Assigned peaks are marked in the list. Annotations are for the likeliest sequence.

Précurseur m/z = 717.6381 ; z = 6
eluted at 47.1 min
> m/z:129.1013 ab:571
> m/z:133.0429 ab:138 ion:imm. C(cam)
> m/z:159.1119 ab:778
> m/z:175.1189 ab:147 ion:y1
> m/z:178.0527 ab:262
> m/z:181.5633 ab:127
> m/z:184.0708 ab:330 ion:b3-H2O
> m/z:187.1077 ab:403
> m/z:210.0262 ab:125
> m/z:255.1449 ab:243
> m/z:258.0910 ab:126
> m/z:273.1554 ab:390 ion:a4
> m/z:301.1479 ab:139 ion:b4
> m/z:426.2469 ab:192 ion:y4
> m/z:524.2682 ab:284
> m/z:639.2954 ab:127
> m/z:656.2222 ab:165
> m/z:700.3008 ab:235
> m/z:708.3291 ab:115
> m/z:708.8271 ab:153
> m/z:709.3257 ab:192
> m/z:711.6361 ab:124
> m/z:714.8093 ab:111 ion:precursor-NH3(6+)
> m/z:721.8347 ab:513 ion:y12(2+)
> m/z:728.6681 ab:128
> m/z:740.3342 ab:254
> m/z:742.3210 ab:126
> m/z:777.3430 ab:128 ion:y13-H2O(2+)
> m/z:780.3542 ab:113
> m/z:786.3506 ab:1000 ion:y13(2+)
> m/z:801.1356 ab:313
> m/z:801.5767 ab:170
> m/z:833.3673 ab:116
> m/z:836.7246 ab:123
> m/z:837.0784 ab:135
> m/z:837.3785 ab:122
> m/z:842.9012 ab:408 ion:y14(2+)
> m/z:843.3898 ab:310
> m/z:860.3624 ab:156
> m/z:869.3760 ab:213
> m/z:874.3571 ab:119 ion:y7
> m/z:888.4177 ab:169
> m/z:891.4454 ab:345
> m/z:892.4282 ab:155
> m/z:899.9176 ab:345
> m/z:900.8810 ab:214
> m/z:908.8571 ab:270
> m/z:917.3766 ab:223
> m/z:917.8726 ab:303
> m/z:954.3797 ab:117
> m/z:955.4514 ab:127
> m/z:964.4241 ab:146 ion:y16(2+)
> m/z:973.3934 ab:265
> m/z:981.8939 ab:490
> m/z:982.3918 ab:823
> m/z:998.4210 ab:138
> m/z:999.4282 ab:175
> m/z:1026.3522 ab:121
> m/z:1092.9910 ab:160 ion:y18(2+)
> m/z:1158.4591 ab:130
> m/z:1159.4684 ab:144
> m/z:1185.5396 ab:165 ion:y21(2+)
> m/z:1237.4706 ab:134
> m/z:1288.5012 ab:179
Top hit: GSGVGEC(+57.02)GDHPC(+57.02)LPNPC(+57.02)HGGAPC(+57.02)QN(+0.98)LEAGRFHC(+57.02)QC(+57.02)PPGR [0.35] or GSGVGEC(+57.02)GDHPC(+57.02)LPNPC(+57.02)HGGAPC(+57.02)Q(+0.98)NLEAGRFHC(+57.02)QC(+57.02)PPGR [0.35] or GSGVGEC(+57.02)GDHPC(+57.02)LPN(+0.98)PC(+57.02)HGGAPC(+57.02)QNLEAGRFHC(+57.02)QC(+57.02)PPGR [0.15] or none of these [0.15]
These differ only in where the modification sits.
Source protein: Agrin (AGRN, O00468)
Measured neutral mass: 4299.785 Da

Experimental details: Organism: Homo sapiens. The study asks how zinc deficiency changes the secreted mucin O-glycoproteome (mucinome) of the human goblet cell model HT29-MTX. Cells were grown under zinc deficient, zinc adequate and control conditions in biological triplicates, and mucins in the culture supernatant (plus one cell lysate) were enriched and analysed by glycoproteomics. The enzyme used for digestion was trypsin. Fragmentation by HCD; spectra measured on Orbitrap Eclipse.